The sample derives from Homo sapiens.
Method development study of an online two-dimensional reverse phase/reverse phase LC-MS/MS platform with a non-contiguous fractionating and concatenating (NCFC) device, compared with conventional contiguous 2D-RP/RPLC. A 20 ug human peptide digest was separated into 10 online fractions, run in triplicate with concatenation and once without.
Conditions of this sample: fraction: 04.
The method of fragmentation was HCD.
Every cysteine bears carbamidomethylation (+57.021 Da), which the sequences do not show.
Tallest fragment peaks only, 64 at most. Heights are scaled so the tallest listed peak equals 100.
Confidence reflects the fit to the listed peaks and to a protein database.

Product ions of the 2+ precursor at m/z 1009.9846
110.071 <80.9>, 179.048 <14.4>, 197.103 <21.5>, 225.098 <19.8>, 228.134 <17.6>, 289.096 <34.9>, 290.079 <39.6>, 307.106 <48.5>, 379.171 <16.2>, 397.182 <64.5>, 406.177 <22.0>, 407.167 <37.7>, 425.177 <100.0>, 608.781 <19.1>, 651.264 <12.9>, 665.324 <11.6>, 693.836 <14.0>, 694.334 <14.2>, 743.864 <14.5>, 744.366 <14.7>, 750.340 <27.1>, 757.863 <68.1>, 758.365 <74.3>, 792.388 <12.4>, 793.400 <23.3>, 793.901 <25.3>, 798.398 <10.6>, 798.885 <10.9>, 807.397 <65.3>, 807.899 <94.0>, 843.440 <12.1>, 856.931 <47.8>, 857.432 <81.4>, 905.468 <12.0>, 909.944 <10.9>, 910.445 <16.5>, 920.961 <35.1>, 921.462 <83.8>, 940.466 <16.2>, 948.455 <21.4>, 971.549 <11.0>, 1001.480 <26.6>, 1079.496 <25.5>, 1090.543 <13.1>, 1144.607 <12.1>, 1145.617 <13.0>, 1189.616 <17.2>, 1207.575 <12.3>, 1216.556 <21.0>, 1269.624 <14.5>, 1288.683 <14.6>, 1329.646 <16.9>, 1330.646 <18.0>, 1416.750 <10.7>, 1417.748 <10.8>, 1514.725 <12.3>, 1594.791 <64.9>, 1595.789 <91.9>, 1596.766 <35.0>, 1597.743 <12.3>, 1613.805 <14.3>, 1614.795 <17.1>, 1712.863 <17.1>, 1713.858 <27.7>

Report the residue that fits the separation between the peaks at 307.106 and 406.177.
gap=99.071; residue=valine (V); residue mass=99.068

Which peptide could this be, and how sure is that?
AESHPEVSIEHLGQVVQC
Conf.: confident
Close rivals: none in contention

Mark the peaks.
{"imm(H)": 110.07, "y1": 179.05, "int SH-CO": 197.10, "int SH": 225.10, "int QV": 228.13, "y2-H2O": 289.10, "y2-NH3": 290.08, "y2": 307.11, "a4": 397.18, "y3": 406.18, "b4-H2O": 407.17, "b4": 425.18, "b11++": 608.78, "b12++": 665.32, "b13++": 693.84, "b13++ isotope": 694.33, "b7": 750.34, "b14++": 757.86, "b14++ isotope": 758.37, "b15-H2O++": 798.40, "b15-NH3++": 798.89, "b15++": 807.40, "b15++ isotope": 807.90, "b16++": 856.93, "b16++ isotope": 857.43, "y16++": 909.94, "y16++ isotope": 910.45, "b17++": 920.96, "y8": 940.47, "b10": 1079.50, "b11": 1216.56, "y11": 1269.62, "b12": 1329.65, "b12 isotope": 1330.65, "b14": 1514.73, "y14": 1594.79, "b15-H2O": 1595.79, "b15-NH3": 1596.77, "b16": 1712.86, "b16 isotope": 1713.86}

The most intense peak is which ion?
The peak at m/z 425.177 comes from b4, that is, the first 4 residues (AESH), charge 1+.

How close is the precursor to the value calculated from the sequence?
A theoretical m/z of 1009.9836 puts the error at +0.9 ppm.